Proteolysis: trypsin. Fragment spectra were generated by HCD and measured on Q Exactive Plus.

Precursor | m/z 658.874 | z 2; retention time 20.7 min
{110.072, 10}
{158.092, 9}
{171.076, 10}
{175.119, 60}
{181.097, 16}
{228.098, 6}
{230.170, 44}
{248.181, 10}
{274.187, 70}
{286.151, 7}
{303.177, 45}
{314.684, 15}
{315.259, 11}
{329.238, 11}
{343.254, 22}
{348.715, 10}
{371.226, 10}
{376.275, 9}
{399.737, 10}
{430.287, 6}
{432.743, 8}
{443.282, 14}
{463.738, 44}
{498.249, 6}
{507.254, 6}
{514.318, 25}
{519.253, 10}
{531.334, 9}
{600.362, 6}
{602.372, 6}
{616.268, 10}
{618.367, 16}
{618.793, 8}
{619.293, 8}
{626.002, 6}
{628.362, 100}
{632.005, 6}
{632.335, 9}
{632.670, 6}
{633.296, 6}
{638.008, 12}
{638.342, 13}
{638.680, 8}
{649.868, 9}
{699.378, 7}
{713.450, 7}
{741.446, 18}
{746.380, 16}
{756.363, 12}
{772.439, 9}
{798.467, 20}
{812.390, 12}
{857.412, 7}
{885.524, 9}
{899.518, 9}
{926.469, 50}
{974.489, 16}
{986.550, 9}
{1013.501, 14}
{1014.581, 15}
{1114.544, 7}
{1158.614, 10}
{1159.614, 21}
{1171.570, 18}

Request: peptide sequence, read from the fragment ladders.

At charge 2+, a precursor m/z of 658.874 gives a neutral mass of 1315.733 Da.

y ladder from the C-terminus, baseline water + proton = 19.018:
y1 175.119: +156.101 = R
y2 303.177: +128.058 = Q
y? 699.378: +396.201 = a gap, not read here
y? 974.489: +275.111 = tentatively F + Q, or M(+15.99) + Q, order unknown
Taking the last y ion from MH+ leaves 342.25 = L/I with the terminal +229.16

Beginning at a proton (1.007), read the b ions from the N-terminus:
b1 343.254: +342.247 = L/I with the terminal +229.16
b2 430.287: +87.033 = S
b3 531.334: +101.047 = T
b4 618.367: +87.033 = S
b6 772.439: +154.072 = tentatively G + P, order unknown
b7 885.524: +113.085 = L/I
Delta mass, final b ion to full peptide (MH+ minus water): 413.21 = a gap, not read here

b 885.524 plus y 303.177 differs from the neutral mass plus two protons by 129.05 = E

These singly charged ions give only part of the sequence: (tmt)-LSTS[154.072 Da]LEQR. L is written for L/I.

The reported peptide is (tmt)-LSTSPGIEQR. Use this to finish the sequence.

- PG: calculated 154.074, observed 154.072
Calculated mass 1315.730 Da; observed 1315.733 Da.

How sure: high
Matched peaks:
175.119  y1
303.177  y2
699.378  y6
974.489  y9
343.254  b1
430.287  b2
531.334  b3
618.367  b4
772.439  b6
885.524  b7
158.092  y1-NH3
286.151  y2-NH3
315.259  a1
649.868  prec-H2O^2+
230.170  whole tag